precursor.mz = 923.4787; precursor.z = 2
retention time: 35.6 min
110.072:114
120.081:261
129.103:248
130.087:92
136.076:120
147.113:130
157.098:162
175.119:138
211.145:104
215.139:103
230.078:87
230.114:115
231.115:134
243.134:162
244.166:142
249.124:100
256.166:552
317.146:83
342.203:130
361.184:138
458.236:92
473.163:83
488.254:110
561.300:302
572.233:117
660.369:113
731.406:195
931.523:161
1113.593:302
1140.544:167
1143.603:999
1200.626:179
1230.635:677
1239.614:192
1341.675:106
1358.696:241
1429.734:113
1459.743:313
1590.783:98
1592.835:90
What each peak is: 175.119 = y1 +R; 361.184 = y3 +GE; 561.300 = y5 +SL; 660.369 = y6 +V; 731.406 = y7 +A; 931.523 = y9 +SL; 1143.603 = y11 +PD; 1230.635 = y12 +S; 1358.696 = y13 +Q; 1459.743 = y14 +T; 1590.783 = y15 +M; 157.098 = b1 +[+43.0058]-I; 256.166 = b2 +V; 488.254 = b4 +MT; 1341.675 = y13-NH3; 129.103 = a1; 230.114 = internal-TQ; 231.115 = internal-VM; 317.146 = internal-TQS
Match: [+43.0058]-IVMTQSPDSLAVSLGER - near certain, 99%
Monoisotopic mass: 1844.9302 Da | Share of listed intensity explained: 63% | Source protein: Immunoglobulin kappa variable 4-1 (IGKV4-1, P06312) | Species: Homo sapiens

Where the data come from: The sample was prepared from Homo sapiens. Experimental condition: material: blood plasma; clinical group: obesity; extract: undepleted plasma digest. Ion dissociation was performed by HCD.